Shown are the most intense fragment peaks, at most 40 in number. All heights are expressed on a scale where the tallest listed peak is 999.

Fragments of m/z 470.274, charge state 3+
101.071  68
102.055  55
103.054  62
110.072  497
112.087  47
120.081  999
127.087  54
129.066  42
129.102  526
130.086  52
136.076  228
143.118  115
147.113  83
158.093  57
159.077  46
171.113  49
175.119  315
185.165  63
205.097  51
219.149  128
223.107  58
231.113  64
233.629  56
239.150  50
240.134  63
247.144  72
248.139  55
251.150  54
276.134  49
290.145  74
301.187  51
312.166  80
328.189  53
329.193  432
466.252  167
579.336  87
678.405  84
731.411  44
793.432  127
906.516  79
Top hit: KQFVIDVLHPGR, 0.90; alternatively KQFIVDVLHPGR, 0.05
Modifications: none | Chemical formula: C65H105N19O16 | Backbone bonds with an ion: 7 of 11 | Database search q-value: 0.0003 | Stretches of unproven order: K1-V4, P10-G11
Interpreted peaks (first sequence): Imm-Q = 101.071, Imm-H = 110.072, Imm-R-NH3 = 112.087, b2-H2O^2+ = 120.081, y1-NH3 = 158.093, y1 = 175.119, int FV-CO = 219.149, y4^2+ = 233.629, b2-H2O = 239.150, b2-NH3 = 240.134, int FV = 247.144, int QF-CO = 248.139, int LH = 251.150, int QF = 276.134, y3-NH3 = 312.166, int VID = 328.189, y3 = 329.193, y4 = 466.252, y5 = 579.336, y6 = 678.405, b6 = 731.411, y7 = 793.432, y8 = 906.516

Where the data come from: The proteins were cleaved with trypsin. Fragment ions were generated by HCD.